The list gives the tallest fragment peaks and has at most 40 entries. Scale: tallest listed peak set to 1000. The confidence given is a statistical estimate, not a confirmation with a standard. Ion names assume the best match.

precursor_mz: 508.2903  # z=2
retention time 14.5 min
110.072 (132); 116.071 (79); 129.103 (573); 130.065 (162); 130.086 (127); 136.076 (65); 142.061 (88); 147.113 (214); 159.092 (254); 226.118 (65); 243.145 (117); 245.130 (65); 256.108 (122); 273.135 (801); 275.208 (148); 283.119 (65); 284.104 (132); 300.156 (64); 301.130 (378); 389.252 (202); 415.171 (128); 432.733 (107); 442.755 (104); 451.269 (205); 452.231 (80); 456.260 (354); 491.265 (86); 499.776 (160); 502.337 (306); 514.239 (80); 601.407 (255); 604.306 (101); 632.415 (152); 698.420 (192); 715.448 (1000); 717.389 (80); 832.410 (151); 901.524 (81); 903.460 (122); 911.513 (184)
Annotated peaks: y1 +K 147.113; y2 +K 275.208; y3 +N 389.252; y4 +I 502.337; y5 +V 601.407; y6 +N 715.448; y7 +W 901.524; y7 2+ 451.269; b2 +NW 301.130; b3 +N 415.171; b4 +V 514.239; y1-H2O 129.103; y1-NH3 130.086; y6-NH3 698.420; y7-NH3 2+ 442.755; b2-H2O 283.119; b2-NH3 284.104; a2 273.135; precursor-NH3 2+ 499.776; internal NK 243.145; imm(W) 159.092
Proposed peptide: NWNVINKK
Match probability: 0.99
Modified residues: none
Chemical formula: C46H74N14O12
Monoisotopic mass: 1014.5611 Da
Precursor error: +4.9 ppm
Explained intensity: 71%
Bond coverage: 7 of 7
Protein match: Uncharacterized protein (MMP0113, Q6M105)
Location: 78-85
Species: Methanococcus maripaludis
Measured neutral mass: 1014.566 Da
Residues whose order the peaks leave open: none

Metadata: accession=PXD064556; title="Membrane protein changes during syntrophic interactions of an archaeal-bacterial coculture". The study covers Nitratidesulfovibrio vulgaris str. Hildenborough and Methanococcus maripaludis S2. Recorded for this sample: treatment: monoculture; material: whole cells; medium: CCMA medium, anaerobic, 37 °C; time: stationary phase. Digestion protease: trypsin. Acquired on Orbitrap Exploris 480 with HCD.